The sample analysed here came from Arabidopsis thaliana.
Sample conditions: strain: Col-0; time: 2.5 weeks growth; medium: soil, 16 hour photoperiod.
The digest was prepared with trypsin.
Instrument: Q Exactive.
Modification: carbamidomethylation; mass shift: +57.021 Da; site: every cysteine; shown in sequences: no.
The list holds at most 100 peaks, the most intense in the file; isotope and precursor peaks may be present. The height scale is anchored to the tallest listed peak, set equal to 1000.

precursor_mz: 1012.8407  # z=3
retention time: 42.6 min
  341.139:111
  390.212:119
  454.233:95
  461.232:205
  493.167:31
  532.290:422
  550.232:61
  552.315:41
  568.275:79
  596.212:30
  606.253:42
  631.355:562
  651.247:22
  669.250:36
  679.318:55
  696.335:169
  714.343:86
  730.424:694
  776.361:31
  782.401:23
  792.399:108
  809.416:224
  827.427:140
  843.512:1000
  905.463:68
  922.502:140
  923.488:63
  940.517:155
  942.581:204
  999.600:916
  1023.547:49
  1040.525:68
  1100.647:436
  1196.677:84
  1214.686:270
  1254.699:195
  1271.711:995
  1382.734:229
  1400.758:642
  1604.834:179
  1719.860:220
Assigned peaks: 390.212 -> y3 +TNR, 532.290 -> y5 +AA, 631.355 -> y6 +V, 730.424 -> y7 +V, 843.512 -> y8 +I, 942.581 -> y9 +V, 999.600 -> y10 +G, 1100.647 -> y11 +T, 1214.686 -> y12 +N, 1271.711 -> y13 +G, 1400.758 -> y14 +E, 1604.834 -> y16 +GF, 1719.860 -> y17 +D, 714.343 -> b6, 827.427 -> b7 +L, 940.517 -> b8 +L, 1196.677 -> y12-18, 1254.699 -> y13-17, 1382.734 -> y14-18, 454.233 -> b4-18, 568.275 -> b5-18, 696.335 -> b6-18, 809.416 -> b7-18, 922.502 -> b8-18, 923.488 -> b8-17, 1023.547 -> b9-18
Suggested sequence: EQTLNQLLTEM[Oxidation]DGFEGNTGVIVVAATNR (prob. 99%)
Modifications: oxidation on M11; Elemental formula: C128H210N36O47S; Precursor error: +4.4 ppm; Share of listed intensity explained: 90%; Observed mass: 3035.500 Da